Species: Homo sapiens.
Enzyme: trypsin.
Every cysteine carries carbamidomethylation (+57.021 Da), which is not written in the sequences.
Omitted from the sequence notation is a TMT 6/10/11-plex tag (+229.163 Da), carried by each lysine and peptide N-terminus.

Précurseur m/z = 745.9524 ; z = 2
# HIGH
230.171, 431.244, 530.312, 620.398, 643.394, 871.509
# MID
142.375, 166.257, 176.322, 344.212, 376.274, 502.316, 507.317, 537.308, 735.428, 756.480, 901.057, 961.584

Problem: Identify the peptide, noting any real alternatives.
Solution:
* NSVLLDLMK (0.99)

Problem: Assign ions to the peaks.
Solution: 230.171 (tag ion); 871.509 (b6); 431.244 (b2); 643.394 (b4); 620.398 (y3); 530.312 (b3); 756.480 (b5); 344.212 (b1); 376.274 (y1); 961.584 (y6); 502.316 (a3); 735.428 (y4); 507.317 (y2)

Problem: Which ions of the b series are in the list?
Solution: b1, b2, b3, b4, b5 and b6.

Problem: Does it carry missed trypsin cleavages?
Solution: No missed sites.